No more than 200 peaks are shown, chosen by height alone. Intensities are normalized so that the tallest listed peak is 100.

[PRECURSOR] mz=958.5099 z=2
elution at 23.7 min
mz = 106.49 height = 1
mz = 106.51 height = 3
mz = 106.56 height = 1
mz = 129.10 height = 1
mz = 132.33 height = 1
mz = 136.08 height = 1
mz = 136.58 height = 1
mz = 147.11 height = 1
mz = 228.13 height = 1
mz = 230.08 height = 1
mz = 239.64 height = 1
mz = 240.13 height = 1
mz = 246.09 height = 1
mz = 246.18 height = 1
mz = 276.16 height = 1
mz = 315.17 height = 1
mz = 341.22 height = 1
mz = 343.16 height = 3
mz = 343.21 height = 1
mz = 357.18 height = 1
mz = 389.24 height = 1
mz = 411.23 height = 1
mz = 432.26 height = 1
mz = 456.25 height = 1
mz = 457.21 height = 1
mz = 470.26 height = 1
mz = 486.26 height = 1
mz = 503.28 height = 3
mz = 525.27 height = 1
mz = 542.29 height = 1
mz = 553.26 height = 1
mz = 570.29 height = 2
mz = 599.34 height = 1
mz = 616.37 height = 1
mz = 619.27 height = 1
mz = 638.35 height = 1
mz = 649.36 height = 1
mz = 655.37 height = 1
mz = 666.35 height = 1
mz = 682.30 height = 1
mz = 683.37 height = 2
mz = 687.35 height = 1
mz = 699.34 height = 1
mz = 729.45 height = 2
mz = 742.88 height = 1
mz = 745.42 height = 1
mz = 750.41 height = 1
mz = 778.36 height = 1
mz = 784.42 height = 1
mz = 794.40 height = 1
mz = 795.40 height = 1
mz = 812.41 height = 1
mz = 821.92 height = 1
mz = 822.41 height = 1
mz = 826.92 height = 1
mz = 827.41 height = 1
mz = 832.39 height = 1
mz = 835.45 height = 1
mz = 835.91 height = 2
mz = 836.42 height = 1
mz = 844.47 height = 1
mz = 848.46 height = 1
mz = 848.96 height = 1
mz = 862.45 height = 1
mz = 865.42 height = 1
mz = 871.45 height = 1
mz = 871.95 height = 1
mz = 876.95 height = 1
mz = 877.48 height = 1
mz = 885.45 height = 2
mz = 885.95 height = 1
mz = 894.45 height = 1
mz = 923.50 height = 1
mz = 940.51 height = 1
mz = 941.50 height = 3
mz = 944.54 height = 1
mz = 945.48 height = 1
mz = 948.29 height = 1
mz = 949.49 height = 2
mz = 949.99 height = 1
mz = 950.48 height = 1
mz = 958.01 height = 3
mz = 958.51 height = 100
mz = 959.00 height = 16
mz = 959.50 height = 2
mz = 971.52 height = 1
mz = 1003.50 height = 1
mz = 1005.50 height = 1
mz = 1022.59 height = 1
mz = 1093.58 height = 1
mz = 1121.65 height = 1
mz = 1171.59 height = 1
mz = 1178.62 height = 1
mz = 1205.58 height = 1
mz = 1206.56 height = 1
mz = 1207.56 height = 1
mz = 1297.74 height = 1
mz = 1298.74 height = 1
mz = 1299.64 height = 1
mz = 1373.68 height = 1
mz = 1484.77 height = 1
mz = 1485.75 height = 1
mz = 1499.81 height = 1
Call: YGPVSDGRLPEGAGKWVK
Estimated confidence: 0.99
Calculated mass: 1914.9952 Da | Share of listed intensity explained: 10% | From protein: Uncharacterized protein (Amuc_1267, B2URK7) | Location: 212-229
Marked peaks: 129.10 y1-H2O, 136.08 imm. Y, 147.11 y1, 246.18 y2, 432.26 y3, 486.26 y9++, 619.27 b6, 742.88 b15++, 745.42 y7, 750.41 y14++, 826.92 b16-H2O++, 832.39 b8, 835.91 b16++, 836.42 b16++ M+1, 848.46 y16++, 848.96 y16++ M+1, 876.95 b17-NH3++, 885.45 b17++, 885.95 b17++ M+1, 945.48 b9, 949.49 prec-H2O++, 949.99 prec-H2O++ M+1, 971.52 y9, 1171.59 b11, 1297.74 y12, 1298.74 y12 M+1, 1299.64 b13, 1484.77 b15, 1499.81 y14

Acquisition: The biological material was derived from Akkermansia muciniphila ATCC BAA-835. Sample details: strain: MucT (ATCC BAA-835); material: cells; medium: basal medium; treatment: vehicle control; time: 12 h. Peptides were generated by digestion with trypsin. Instrument = Orbitrap Exploris 480; fragmentation = HCD.